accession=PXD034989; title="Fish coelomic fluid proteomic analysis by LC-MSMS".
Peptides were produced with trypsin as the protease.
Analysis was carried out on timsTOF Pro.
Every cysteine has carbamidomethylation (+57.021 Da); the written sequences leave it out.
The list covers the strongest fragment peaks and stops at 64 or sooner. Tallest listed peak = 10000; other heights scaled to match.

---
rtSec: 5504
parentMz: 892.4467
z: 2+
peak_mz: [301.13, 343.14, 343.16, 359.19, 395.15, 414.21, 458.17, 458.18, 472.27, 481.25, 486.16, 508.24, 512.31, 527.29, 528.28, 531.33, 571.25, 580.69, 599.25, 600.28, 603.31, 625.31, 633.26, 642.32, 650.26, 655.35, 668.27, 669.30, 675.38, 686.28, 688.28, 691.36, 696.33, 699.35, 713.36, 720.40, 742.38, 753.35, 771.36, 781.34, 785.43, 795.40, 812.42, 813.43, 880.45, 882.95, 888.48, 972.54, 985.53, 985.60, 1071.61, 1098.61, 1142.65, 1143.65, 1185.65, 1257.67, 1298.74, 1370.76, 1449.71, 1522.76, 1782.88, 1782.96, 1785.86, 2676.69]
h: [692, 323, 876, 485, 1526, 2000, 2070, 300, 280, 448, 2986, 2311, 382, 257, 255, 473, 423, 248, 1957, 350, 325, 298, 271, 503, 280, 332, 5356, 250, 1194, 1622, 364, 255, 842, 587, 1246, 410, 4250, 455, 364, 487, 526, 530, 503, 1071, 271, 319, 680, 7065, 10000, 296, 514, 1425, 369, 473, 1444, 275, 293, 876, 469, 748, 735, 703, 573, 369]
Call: (pyro)-QVDCLSLPPATFIDPK [almost certain]
Modifications: cyclisation to pyroglutamate on the N-terminus | Explained intensity: 43% | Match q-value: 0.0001 | From protein: Apolipoprotein M (GSONMT00052017001, A0A060YU50) | Residues: 173-188 | Neutral mass: 1782.879 Da | Order not shown by the fragments: Q1-C4, P9-A10, T11-F12, D14-K16
Matched peaks: {"y3": 359.19, "y4": 472.27, "y6": 720.40, "y8": 888.48, "y9": 985.53, "y10": 1098.61, "y11": 1185.65, "y12": 1298.74, "b4": 486.16, "b5": 599.25, "b6": 686.28, "b6-18": 668.27, "b7-18": 781.34, "a4": 458.17, "a5": 571.25}
Further peaks fit a co-eluting peptide: NWILDAVPSIGSSVAVR (2+), giving b2 301.13, b3 414.21, b4 527.29, y5 531.33, b5 642.32, y7 675.38, b6 713.36, b7 812.42, y10 972.54, y11 1071.61, y12 1142.65, y13 1257.67, y14 1370.76